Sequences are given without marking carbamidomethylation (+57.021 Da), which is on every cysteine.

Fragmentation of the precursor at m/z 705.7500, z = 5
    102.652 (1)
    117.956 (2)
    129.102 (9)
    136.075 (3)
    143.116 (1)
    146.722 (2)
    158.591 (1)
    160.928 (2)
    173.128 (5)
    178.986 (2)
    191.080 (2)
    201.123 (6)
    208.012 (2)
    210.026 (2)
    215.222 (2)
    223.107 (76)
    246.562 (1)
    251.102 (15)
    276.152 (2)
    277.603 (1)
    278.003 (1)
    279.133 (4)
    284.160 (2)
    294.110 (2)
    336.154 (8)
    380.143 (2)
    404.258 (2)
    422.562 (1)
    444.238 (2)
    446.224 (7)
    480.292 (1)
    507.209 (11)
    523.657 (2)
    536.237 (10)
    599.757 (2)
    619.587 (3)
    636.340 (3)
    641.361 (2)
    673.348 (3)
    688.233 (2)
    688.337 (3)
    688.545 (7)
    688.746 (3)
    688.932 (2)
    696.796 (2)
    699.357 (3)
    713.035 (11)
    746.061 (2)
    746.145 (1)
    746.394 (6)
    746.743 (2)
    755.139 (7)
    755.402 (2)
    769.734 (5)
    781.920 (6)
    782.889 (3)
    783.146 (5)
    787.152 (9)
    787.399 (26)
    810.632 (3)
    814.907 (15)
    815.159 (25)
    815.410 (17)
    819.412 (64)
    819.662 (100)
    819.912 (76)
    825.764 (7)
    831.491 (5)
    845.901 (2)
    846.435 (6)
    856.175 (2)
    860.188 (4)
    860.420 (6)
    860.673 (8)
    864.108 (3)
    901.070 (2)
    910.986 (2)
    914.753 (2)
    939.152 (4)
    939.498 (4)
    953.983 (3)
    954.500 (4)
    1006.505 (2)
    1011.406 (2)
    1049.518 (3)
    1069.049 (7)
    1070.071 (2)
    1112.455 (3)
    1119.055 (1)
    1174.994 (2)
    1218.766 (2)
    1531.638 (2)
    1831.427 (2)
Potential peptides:
#1 SYEESNPKDPAAVTESKEGTEASASKGLEKKEK (prob. 0.90)
Modified residues: none | Mass error: -0.8 ppm | Intensity explained: 25% | Source protein: Signal peptide peptidase (HM13, Q8TCT9) | Position in protein: 345-377 | Observed mass: 3523.714 Da | Order not shown by the fragments: E4-N6, P7-K8, P10-A11, T14-E15, S16-K17, G19-S25, G27-K31, E32-K33
Peak annotations:
y(2) +EK: 276.152
y(7): 831.491
y(8) 2+ +K: 480.292
y(15) 2+: 781.920
y(16) 2+ +E: 846.435
y(18) 3+ +SK: 636.340
y(20) 2+ +TE: 1069.049
y(20) 3+: 713.035
y(21) 3+ +V: 746.061
y(22) 3+ +A: 769.734
y(24) 3+ +PA: 825.764
y(25) 3+ +D: 864.108
y(27) 3+ +PK: 939.152
y(32) 5+: 688.337
b(2) +SY: 251.102
b(3) +E: 380.143
y(1)-H2O: 129.102
a(2): 223.107
TESK internal: 446.224
imm(Y): 136.075

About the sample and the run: Source organism: Homo sapiens. Fragmentation by HCD.